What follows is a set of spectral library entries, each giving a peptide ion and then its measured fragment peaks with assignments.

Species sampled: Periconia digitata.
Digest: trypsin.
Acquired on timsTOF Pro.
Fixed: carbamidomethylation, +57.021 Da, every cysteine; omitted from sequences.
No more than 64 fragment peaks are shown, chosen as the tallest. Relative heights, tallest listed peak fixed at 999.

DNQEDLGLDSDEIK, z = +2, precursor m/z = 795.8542
(358.211 : 36)
(359.134 : 31)
(431.252 : 31)
(504.265 : 31) y4
(539.326 : 465)
(542.302 : 32)
(553.275 : 52)
(567.202 : 41)
(585.177 : 49) b5-NH3
(588.251 : 48)
(591.286 : 52)
(602.199 : 186) b5
(625.290 : 31)
(652.405 : 46)
(659.339 : 33)
(663.301 : 37)
(664.308 : 71)
(672.823 : 30)
(674.317 : 49)
(682.879 : 43)
(687.323 : 95)
(693.805 : 32)
(697.271 : 33) b6-H2O
(698.260 : 104) b6-NH3
(706.320 : 262) y6
(709.342 : 40)
(715.284 : 115) b6
(717.359 : 42)
(740.448 : 49)
(744.321 : 42)
(754.319 : 65)
(780.393 : 48)
(786.856 : 78) parent-H2O^2
(787.344 : 162) parent-NH3^2
(819.402 : 135) y7
(837.437 : 47)
(854.428 : 60)
(876.424 : 559) y8
(885.386 : 39) b8
(903.414 : 290)
(923.453 : 58)
(981.547 : 99)
(989.509 : 218) y9
(1002.477 : 91)
(1018.521 : 36)
(1029.441 : 32)
(1036.534 : 105)
(1052.585 : 78)
(1054.552 : 134)
(1087.426 : 45)
(1104.532 : 292) y10
(1117.520 : 70)
(1171.560 : 32)
(1232.567 : 235)
(1345.617 : 328)
(1361.634 : 176) y12
(1458.668 : 75)
(1543.606 : 80)
(1556.652 : 125)
(1574.677 : 259)
(1576.839 : 103)
(1589.728 : 999)
(1591.736 : 210)
(1593.874 : 301)
ID confidence: near certain, 99%